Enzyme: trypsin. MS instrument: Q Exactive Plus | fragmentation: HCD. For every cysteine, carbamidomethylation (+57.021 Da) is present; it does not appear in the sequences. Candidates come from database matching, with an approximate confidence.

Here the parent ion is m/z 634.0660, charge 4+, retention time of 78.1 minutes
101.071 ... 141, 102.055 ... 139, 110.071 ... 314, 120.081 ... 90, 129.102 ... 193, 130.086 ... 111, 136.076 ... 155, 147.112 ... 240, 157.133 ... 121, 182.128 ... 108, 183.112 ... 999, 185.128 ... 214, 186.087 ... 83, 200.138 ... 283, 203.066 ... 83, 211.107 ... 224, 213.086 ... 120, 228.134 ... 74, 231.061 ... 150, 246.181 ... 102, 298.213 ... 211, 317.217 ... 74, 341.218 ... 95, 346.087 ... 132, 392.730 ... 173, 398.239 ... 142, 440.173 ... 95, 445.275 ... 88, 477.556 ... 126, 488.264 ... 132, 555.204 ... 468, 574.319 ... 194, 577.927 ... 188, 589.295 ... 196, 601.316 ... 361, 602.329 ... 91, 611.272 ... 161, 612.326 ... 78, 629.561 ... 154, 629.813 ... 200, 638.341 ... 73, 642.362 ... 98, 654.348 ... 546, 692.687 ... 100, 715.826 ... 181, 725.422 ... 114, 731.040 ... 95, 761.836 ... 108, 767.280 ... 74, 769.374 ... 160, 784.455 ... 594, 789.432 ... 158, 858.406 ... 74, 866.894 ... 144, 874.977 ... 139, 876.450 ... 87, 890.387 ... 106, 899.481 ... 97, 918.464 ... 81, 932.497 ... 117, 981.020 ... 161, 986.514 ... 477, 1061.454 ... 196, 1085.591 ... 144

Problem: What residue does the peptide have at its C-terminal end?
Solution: Lysine (K)

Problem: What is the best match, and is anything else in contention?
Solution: QVDDDPDGDKLLHVSDPLEQAVK (near certain, 99%)

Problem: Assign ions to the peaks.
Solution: 147.112 y1; 246.181 y2; 317.217 y3; 445.275 y4; 574.319 y5; 784.455 y7; 392.730 y7++; 899.481 y8; 986.514 y9; 1085.591 y10; 874.977 y16++; 932.497 y17++; 981.020 y18++; 654.348 y18+++; 692.687 y19+++; 731.040 y20+++; 769.374 y21+++; 228.134 b2; 129.102 y1-H2O; 130.086 y1-NH3; 211.107 b2-NH3; 440.173 b4-H2O; 555.204 b5-H2O; 767.280 b7-H2O; 715.826 b13-H2O++; 101.071 a1; 200.138 a2; 629.561 precursor-H2O++++; 629.813 precursor-NH3++++; 203.066 int(SD); 213.086 int(DP); 231.061 int(DD); 346.087 int(DDD); 102.055 Imm-E; 110.071 Imm-H